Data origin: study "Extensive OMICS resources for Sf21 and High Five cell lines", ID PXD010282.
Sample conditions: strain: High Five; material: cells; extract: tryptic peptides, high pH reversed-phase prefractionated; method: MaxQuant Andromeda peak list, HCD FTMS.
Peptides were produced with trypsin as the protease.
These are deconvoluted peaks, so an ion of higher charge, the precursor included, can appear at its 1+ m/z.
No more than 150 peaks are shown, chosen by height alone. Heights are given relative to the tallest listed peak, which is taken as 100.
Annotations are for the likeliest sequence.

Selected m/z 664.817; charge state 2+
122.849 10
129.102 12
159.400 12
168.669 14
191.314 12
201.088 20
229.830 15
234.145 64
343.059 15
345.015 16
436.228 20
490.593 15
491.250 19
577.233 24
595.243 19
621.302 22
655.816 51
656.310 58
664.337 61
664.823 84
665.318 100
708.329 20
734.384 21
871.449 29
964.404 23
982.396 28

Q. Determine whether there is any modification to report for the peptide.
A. Yes. Modification list: carbamidomethylation on C7.

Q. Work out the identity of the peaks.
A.
- y2 +SK, 234.145
- y5 +C[Carbamidomethyl]NI, 621.302
- y6 +I, 734.384
- y7 +H, 871.449
- y7 2+, 436.228
- b2 +EA, 201.088
- b5 +EQH, 595.243
- b6 +I, 708.329
- b8 +C[Carbamidomethyl]N, 982.396
- y1-H2O, 129.102
- y8-H2O 2+, 491.250
- b5-H2O, 577.233
- b8-H2O, 964.404
- parent-H2O 2+, 655.816
- parent-NH3 2+, 656.310

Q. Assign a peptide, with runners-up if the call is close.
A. EAEQHIC[Carbamidomethyl]NISK (confidence 99%)